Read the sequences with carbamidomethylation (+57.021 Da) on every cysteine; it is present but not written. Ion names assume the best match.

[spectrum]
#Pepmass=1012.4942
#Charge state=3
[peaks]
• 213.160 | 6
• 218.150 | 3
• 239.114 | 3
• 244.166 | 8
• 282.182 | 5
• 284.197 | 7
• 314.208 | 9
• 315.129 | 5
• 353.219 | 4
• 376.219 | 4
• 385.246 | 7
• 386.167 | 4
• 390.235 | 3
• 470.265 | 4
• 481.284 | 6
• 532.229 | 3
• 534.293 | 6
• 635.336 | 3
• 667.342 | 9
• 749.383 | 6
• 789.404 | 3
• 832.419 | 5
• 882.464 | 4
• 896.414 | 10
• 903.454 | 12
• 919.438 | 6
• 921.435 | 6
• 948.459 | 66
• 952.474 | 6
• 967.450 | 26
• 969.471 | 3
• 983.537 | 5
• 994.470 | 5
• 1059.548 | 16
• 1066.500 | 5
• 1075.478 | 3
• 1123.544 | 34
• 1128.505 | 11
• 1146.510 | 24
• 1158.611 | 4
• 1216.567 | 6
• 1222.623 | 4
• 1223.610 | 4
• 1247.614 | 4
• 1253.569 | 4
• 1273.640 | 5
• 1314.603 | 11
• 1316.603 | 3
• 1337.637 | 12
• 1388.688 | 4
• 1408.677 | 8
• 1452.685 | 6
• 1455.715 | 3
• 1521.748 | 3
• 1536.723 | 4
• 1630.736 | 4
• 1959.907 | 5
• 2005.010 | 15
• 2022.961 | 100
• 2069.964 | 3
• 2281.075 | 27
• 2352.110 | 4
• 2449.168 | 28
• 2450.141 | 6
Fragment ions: y2+ = 218.150 | y4+ = 376.219 | y6+ = 534.293 | y7+ = 635.336 | y8+ = 749.383 | y9+ = 896.414 | y10+ = 967.450 | y12+ = 1123.544 | y13+ = 1222.623 | y14+ = 1337.637 | y15+ = 1408.677 | y16+ = 1536.723 | b2+ = 213.160 | b3+ = 284.197 | b11+ = 1075.478 | b12+ = 1146.510 | b14+ = 1314.603 | y9-CH4SO+ = 832.419 | y10-CH4SO+ = 903.454 | y12-CH4SO+ = 1059.548 | y13-CH4SO+ = 1158.611 | y14-CH4SO+ = 1273.640 | y31-NH3++ = 1452.685 | b12-H2O+ = 1128.505 | PAL internal = 282.182 | QAD internal = 315.129 | APAL internal = 353.219 | AQAD internal = 386.167
Likeliest peptide: LVAMTGDGTNDAPALAQADVGVAM[+15.9949]NTGTSAAK isolated at M+1
Match confidence: 90%
Calculated monoisotopic mass: 3033.4383 Da
Explained intensity: 39%
Cleavages seen: 17 of 31
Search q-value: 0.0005
Measured neutral mass: 3034.461 Da (M+1 peak)
Order taken from the database: L1-V2, M4-D11, P13-A14, L15-A16, G21-V22, G27-T28, S29-A30, A31-K32

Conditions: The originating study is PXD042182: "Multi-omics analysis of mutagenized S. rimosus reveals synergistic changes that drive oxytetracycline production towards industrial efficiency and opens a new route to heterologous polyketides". Source species: Streptomyces rimosus subsp. rimosus. Sample conditions: material: cells. enzyme=trypsin. Source instrument: Q Exactive HF. These are deconvoluted peaks, so an ion of higher charge, the precursor included, can appear at its 1+ m/z.